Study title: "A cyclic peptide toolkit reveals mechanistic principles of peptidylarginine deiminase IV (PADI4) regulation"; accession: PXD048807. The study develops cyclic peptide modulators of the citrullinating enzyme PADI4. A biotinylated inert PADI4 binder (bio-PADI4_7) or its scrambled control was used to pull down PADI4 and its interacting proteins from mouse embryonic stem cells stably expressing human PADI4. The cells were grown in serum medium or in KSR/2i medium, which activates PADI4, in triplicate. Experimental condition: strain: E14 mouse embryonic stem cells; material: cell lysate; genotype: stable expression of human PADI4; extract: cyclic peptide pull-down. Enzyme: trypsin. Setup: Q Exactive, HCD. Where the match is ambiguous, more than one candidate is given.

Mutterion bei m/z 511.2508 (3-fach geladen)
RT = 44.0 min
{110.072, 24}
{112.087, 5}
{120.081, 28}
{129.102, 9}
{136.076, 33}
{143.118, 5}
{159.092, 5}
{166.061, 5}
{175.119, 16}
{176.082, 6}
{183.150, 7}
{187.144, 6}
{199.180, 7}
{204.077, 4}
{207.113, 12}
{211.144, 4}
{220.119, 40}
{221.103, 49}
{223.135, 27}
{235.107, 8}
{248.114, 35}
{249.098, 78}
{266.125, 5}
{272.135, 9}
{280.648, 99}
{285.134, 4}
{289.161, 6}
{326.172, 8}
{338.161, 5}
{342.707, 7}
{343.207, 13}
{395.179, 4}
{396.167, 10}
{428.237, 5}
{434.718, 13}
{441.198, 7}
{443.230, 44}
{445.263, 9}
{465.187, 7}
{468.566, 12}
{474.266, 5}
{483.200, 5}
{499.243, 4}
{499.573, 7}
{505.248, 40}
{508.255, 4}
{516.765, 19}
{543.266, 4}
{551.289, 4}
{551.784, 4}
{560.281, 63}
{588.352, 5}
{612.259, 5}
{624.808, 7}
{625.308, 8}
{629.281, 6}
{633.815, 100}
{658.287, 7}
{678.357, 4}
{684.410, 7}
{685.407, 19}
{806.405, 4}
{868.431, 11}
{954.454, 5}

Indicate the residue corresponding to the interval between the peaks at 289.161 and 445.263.
Between the peaks lies a gap of 156.102, matching arginine (R), for which the residue mass is 156.101.

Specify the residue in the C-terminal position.
That is arginine (R).

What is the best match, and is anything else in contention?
{"QHFSFPLDDRNR": "99%"}

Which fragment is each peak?
175.12 -> y1; 289.16 -> y2; 445.26 -> y3; 223.14 -> y3^2; 280.65 -> y4^2; 338.16 -> y5^2; 443.23 -> y7^2; 516.77 -> y8^2; 633.82 -> y10^2; 468.57 -> y11^3; 266.13 -> b2; 272.14 -> y2-NH3; 428.24 -> y3-NH3; 543.27 -> y4-NH3; 658.29 -> y5-NH3; 868.43 -> y7-NH3; 434.72 -> y7-NH3^2; 508.26 -> y8-NH3^2; 624.81 -> y10-H2O^2; 625.31 -> y10-NH3^2; 248.11 -> b2-H2O; 249.10 -> b2-NH3; 395.18 -> b3-H2O; 396.17 -> b3-NH3; 483.20 -> b4-NH3; 629.28 -> b5-H2O; 954.45 -> b8-H2O; 505.25 -> prec-H2O^3; 183.15 -> int PL-CO; 207.11 -> int FS-CO; 211.14 -> int PL; 235.11 -> int FS; 285.13 -> int HF; 326.17 -> int PLD; 441.20 -> int PLDD; 110.07 -> immonium H; 112.09 -> immonium R-NH3; 120.08 -> immonium F